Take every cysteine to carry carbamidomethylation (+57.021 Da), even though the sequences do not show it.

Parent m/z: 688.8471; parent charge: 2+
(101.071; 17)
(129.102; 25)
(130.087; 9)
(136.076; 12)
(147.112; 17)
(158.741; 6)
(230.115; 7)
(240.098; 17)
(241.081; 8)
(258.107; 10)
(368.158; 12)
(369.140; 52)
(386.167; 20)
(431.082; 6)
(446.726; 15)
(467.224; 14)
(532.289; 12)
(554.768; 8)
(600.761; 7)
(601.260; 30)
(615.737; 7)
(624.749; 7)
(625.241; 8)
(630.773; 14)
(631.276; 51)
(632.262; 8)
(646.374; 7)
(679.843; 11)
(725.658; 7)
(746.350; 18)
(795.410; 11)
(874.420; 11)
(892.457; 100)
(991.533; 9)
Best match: QEQVPPMYSAVK, probable
Modifications: none; Chemical formula: C61H97N15O19S; Calculated monoisotopic mass: 1375.6806 Da; Protein match: tRNA pseudouridine synthase B (truB, A0ABN3ZD34); Taxon: Bacillus atrophaeus; Residues whose order the peaks leave open: Q1-E2, P6-V11
Assignments: 101.071 = a1, 129.102 = y1-H2O, 130.087 = y1-NH3, 136.076 = Y immonium, 147.112 = y1, 230.115 = a2, 240.098 = b2-H2O, 241.081 = b2-NH3, 258.107 = b2, 368.158 = b3-H2O, 369.140 = b3-NH3, 386.167 = b3, 446.726 = y8++, 467.224 = b4-H2O, 679.843 = precursor-H2O++, 795.410 = y7, 892.457 = y8, 991.533 = y9

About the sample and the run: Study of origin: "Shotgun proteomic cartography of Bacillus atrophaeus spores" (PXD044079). Sample from Bacillus atrophaeus ATCC 9372. The sample: strain: ATCC 9372; material: spores; extract: SDS-PAGE single band, trypsin digest. Cleavage enzyme: trypsin. Spectra from Q Exactive HF.